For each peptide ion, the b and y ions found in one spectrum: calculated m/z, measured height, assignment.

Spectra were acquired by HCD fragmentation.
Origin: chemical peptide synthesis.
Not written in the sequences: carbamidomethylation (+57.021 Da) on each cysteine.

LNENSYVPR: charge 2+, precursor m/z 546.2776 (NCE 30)
175.119 90 y1
228.134 589 b2
272.172 929 y2
357.177 140 b3
371.240 330 y3
489.736 130 y8 2+
534.303 460 y4
621.336 619 y5
735.378 659 y6
864.421 999 y7
978.464 350 y8

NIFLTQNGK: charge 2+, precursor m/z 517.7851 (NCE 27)
147.113 20 y1
204.134 10 y2
228.134 310 b2
318.177 40 y3
375.203 110 b3
404.222 30 y7 2+
446.236 40 y4
547.283 220 y5
660.367 240 y6
807.436 999 y7

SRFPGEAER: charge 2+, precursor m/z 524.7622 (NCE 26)
175.119 739 y1
244.140 340 b2
329.661 50 y6 2+
375.199 509 y3
391.209 180 b3
403.196 210 y7 2+
437.706 50 b8 2+
481.246 50 y8 2+
658.315 679 y6
674.326 559 b6
745.363 150 b7
805.384 749 y7
874.405 999 b8

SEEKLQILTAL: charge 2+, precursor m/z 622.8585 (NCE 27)
132.102 307 y1
203.139 884 y2
217.082 333 b2
304.187 461 y3
346.124 90 b3
358.185 64 b6 2+
414.727 269 b7 2+
417.271 154 y4
471.269 243 b8 2+
474.219 90 b4
521.793 602 b9 2+
530.355 64 y5
557.311 154 b10 2+
587.304 154 b5
658.413 13 y6
715.362 461 b6
828.446 999 b7
941.530 781 b8
1028.635 141 y9
1042.578 512 b9
1113.615 179 b10

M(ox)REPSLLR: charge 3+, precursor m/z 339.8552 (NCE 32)
175.119 639 y1
217.097 30 b3 2+
288.203 999 y2
304.144 130 b2
401.287 669 y3
433.186 450 b3
488.319 509 y4
585.372 110 y5
617.271 100 b5

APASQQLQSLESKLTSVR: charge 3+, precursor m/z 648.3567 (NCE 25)
169.097 652 b2
175.119 130 y1
240.134 391 b3
327.166 174 b4
352.227 43 y6 2+
361.219 87 y3
395.743 348 y7 2+
455.225 130 b5
460.264 130 y8 2+
462.267 261 y4
516.806 87 y9 2+
560.322 217 y10 2+
575.351 391 y5
583.283 130 b6
624.351 304 y11 2+
680.893 391 y12 2+
696.367 87 b7
703.446 87 y6
741.402 43 b14 2+
744.923 391 y13 2+
790.478 174 y7
808.952 261 y14 2+
824.426 87 b8
852.468 782 y15 2+
887.987 999 y16 2+
911.458 43 b9
919.521 130 y8
936.513 87 y17 2+
1119.637 87 y10
1153.585 43 b11